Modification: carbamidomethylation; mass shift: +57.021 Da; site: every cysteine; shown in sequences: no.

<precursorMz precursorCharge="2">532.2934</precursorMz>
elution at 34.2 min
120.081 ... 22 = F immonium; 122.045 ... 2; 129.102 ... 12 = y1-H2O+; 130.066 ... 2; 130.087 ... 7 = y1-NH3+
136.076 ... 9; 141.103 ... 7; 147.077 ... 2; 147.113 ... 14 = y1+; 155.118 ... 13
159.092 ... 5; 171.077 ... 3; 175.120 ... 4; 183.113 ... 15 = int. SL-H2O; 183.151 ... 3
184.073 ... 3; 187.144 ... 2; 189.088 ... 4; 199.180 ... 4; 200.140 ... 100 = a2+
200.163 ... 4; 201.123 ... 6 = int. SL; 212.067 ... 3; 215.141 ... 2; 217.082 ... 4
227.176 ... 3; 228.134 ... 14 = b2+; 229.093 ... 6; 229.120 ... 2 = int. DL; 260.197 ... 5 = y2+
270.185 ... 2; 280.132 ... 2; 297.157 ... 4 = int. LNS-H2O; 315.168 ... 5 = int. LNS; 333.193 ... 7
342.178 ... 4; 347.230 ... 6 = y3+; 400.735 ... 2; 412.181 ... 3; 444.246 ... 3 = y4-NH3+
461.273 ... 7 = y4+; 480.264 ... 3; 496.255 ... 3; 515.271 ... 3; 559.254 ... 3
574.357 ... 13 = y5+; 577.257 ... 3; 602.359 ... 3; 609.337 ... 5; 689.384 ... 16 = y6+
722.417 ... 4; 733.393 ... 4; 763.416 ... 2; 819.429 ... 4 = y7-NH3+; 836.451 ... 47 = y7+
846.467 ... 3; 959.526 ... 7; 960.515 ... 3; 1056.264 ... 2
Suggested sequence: NIFDLNSLK - near certain
Modified residues: none; Monoisotopic mass: 1062.5710 Da; Precursor error: +1.2 ppm; Explained intensity: 66%; Backbone bonds with an ion: 7 of 8; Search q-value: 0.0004; Precursor neutral mass: 1062.572 Da; Order not shown by the fragments: N1-I2

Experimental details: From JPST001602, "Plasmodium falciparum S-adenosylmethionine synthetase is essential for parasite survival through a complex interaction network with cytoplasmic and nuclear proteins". Sample conditions: organism: Plasmodium falciparum; strain: NF54; extract: streptavidin pull-down of biotinylated proteins; method: nanoLC-MS/MS Orbitrap Exploris 480 DDA positive mode. Digestion: trypsin. Fragmentation = HCD.